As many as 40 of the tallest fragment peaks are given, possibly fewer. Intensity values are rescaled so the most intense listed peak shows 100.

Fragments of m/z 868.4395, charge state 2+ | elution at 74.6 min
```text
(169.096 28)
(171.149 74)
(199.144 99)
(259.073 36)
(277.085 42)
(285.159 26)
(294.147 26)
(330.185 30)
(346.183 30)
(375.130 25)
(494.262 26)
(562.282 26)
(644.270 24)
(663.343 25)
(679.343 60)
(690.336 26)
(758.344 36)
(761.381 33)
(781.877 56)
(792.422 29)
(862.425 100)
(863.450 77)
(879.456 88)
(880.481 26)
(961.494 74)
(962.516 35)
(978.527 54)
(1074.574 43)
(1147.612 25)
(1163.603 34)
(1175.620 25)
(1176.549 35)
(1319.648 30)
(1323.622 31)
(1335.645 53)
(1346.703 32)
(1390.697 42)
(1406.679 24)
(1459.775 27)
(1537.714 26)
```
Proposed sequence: VVMAGDGQVSLGQTVM[Oxidation]K 99%
Molecular formula: C72H126N20O25S2; Precursor error: +0.0 ppm; Matched intensity: 52%; Order not shown by the fragments: G5-D6, G7-Q8, G12-Q13, T14-V15, M16-K17
Labelled peaks:
```text
(169.096 28) = unknown
(171.149 74) = a2
(199.144 99) = b2
(259.073 36) = unknown
(277.085 42) = unknown
(285.159 26) = unknown
(294.147 26) = y2
(330.185 30) = b3
(346.183 30) = unknown
(375.130 25) = MAGD internal
(494.262 26) = y4
(562.282 26) = unknown
(644.270 24) = unknown
(663.343 25) = unknown
(679.343 60) = y6
(690.336 26) = unknown
(758.344 36) = b8
(761.381 33) = unknown
(781.877 56) = unknown
(792.422 29) = y7
(862.425 100) = y8-NH3
(863.450 77) = unknown
(879.456 88) = y8
(880.481 26) = unknown
(961.494 74) = y9-NH3
(962.516 35) = unknown
(978.527 54) = y9
(1074.574 43) = unknown
(1147.612 25) = unknown
(1163.603 34) = y11
(1175.620 25) = unknown
(1176.549 35) = unknown
(1319.648 30) = unknown
(1323.622 31) = unknown
(1335.645 53) = y13
(1346.703 32) = unknown
(1390.697 42) = unknown
(1406.679 24) = y14
(1459.775 27) = unknown
(1537.714 26) = y15
```

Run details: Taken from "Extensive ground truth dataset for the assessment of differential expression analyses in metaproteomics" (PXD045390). The digest was prepared with trypsin. MS instrument: Orbitrap Exploris 480 | fragmentation: HCD.